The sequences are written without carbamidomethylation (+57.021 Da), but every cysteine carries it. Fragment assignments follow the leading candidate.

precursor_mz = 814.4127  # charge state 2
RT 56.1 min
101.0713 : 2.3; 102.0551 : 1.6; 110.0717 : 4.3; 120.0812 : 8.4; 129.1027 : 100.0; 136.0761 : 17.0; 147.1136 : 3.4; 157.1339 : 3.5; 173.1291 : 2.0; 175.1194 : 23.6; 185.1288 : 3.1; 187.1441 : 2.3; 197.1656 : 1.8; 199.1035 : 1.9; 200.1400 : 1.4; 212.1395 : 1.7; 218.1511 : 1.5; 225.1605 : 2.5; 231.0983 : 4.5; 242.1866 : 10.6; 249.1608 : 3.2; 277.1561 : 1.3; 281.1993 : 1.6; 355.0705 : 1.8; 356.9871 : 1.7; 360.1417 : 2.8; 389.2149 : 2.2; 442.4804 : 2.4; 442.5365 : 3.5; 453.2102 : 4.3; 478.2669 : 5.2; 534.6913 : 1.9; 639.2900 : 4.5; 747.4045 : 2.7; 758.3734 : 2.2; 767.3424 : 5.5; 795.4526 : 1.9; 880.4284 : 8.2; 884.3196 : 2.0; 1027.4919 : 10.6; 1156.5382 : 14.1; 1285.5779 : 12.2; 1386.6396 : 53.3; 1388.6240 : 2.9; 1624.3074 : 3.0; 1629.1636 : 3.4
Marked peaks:
ion	m/z
y1 +R	175.12
y3 +YD	453.21
y4 +W	639.29
y5 +Q	767.34
y6 +L	880.43
y7 +F	1027.49
y8 +E	1156.54
y9 +E	1285.58
y10 +T	1386.64
b2 +LK	242.19
b2-NH3	225.16
int(TE)	231.10
int(TEE)	360.14
int(FLQ)	389.21
immonium Q	101.07
immonium E	102.06
immonium F	120.08
immonium Y	136.08
Peptide matches:
  LKTEEFLQWYDR | 99%
Modifications: none; Molecular formula: C76H110N18O22; Precursor error: +4.1 ppm; Intensity explained: 53%; Bonds covered: 9 of 11; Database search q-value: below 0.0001; Observed mass: 1626.811 Da; Residues the ladder does not order: L1-K2, Y10-D11

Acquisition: Experimental condition: material: cell pellet. Enzyme: trypsin. The instrument was Q Exactive.